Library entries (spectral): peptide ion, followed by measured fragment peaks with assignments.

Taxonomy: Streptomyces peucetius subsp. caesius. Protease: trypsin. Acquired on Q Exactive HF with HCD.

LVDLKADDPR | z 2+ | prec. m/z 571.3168
ion 84.081: 106 [immonium K-NH3]
ion 86.097: 187 [immonium L/I]
ion 87.056: 29
ion 110.072: 195
ion 112.088: 49 [immonium R-NH3]
ion 114.103: 61
ion 115.087: 52
ion 116.071: 88
ion 120.081: 117
ion 129.102: 196
ion 136.076: 58
ion 158.092: 49 [y1-NH3]
ion 175.119: 353 [y1]
ion 185.165: 90 [a2]
ion 201.123: 30
ion 213.161: 54 [b2]
ion 216.099: 34
ion 252.109: 28
ion 254.161: 31 [y2-H2O]
ion 255.146: 50 [y2-NH3]
ion 272.172: 999 [y2]
ion 328.188: 178 [b3]
ion 351.152: 39
ion 357.249: 26
ion 358.254: 32
ion 408.175: 34
ion 430.193: 57 [internal KADD]
ion 458.198: 107
ion 538.798: 70
ion 543.274: 47
ion 554.292: 26
ion 564.240: 40
ion 573.263: 24 [y5]
ion 586.304: 25
ion 628.304: 27
ion 640.403: 29 [b6]
ion 658.305: 41
ion 870.458: 63 [b8]
ion 901.461: 28
ion 929.478: 35 [y8]
Certainty: firm, 99%

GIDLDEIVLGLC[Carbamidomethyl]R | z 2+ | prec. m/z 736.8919
ion 110.072: 107
ion 120.081: 125
ion 129.103: 181
ion 136.076: 134
ion 143.118: 999 [a2]
ion 147.113: 111
ion 157.133: 138
ion 169.097: 101
ion 171.113: 594 [b2]
ion 173.129: 180
ion 175.119: 349 [y1]
ion 185.129: 131
ion 199.181: 150
ion 201.124: 435 [internal ID-CO]
ion 215.139: 132
ion 229.119: 303 [internal ID]
ion 245.077: 189 [internal DE]
ion 254.151: 197
ion 272.160: 114
ion 286.140: 849 [b3]
ion 301.508: 112
ion 318.123: 228 [y2-NH3]
ion 335.150: 194 [y2]
ion 344.144: 201 [internal DLD]
ion 354.205: 102
ion 358.161: 213 [internal LDE]
ion 448.235: 137 [y3]
ion 473.186: 162 [internal DLDE]
ion 488.229: 101 [y4-NH3]
ion 505.255: 985 [y4]
ion 599.380: 187
ion 618.340: 890 [y5]
ion 643.292: 104 [b6]
ion 717.409: 961 [y6]
ion 830.493: 583 [y7]
ion 941.519: 132 [y8-H2O]
ion 959.534: 608 [y8]
ion 1074.561: 757 [y9]
ion 1187.656: 194 [y10]
ion 1302.668: 234 [y11]
Certainty: firm, 99%

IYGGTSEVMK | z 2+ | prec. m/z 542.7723
ion 84.045: 53 [immonium E-H2O]
ion 84.081: 66 [immonium K-NH3]
ion 86.097: 999 [immonium L/I]
ion 101.071: 112
ion 110.072: 47
ion 129.102: 80 [y1-H2O]
ion 136.076: 915 [immonium Y]
ion 136.088: 38
ion 143.118: 58
ion 147.113: 80 [y1]
ion 175.119: 86
ion 199.180: 158
ion 200.102: 39
ion 224.806: 85
ion 227.176: 52
ion 242.150: 43
ion 244.165: 106
ion 246.157: 76
ion 249.133: 43
ion 249.160: 496 [a2]
ion 256.202: 66
ion 260.197: 57
ion 277.157: 57 [b2]
ion 278.153: 83 [y2]
ion 301.511: 48
ion 330.667: 51
ion 355.235: 39
ion 377.221: 73 [y3]
ion 432.170: 36
ion 448.250: 87
ion 486.217: 47
ion 513.229: 55
ion 593.294: 40 [y5]
ion 660.332: 234
ion 694.325: 38
ion 731.364: 153
ion 751.368: 35 [y7]
ion 808.386: 388 [y8]
ion 859.423: 82
ion 971.446: 109 [y9]
Certainty: firm, 99%